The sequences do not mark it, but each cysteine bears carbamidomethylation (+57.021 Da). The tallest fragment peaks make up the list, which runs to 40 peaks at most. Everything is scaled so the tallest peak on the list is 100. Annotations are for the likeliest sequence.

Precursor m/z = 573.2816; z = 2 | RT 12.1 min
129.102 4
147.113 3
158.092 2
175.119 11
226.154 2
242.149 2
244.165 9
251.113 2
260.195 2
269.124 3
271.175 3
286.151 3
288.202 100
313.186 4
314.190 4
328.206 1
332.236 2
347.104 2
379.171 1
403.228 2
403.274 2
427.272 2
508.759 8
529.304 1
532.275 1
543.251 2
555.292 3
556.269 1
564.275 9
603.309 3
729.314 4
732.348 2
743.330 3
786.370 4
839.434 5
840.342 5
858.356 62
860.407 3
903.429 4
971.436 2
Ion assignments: 175.119 [y1], 288.202 [y2], 403.228 [y3], 532.275 [y4], 603.309 [y5], 732.348 [y6], 860.407 [y7], 508.759 [y8++], 286.151 [b2], 543.251 [b4], 743.330 [b6], 858.356 [b7], 971.436 [b8], 158.092 [y1-NH3], 271.175 [y2-NH3], 269.124 [b2-NH3], 840.342 [b7-H2O], 564.275 [parent-H2O++]
Assignment: ERQEAEDIR - almost certain
PTMs: none
Molecular formula: C45H76N16O19
Theoretical neutral mass: 1144.5473 Da
Precursor error: +1.2 ppm
Intensity explained: 78%
Backbone bonds with an ion: 8 of 8
Source protein: J domain-containing protein (AXG93_2189s1230, A0A176WQV3)
Residues: 539-547
Neutral mass: 1144.549 Da
Residues whose order the peaks leave open: none

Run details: This sample is of Marchantia polymorpha origin. Sample conditions: run type: fraction series; material: thallus with rhizoids; pooled conditions: Tak-1, Tak-2, Mpfer-1, Mpmri-1; extract: strong cation exchange fractionation; fraction: SCX fraction 7. Digestion was done with trypsin. Instrument: Q Exactive Plus (fragmentation by HCD).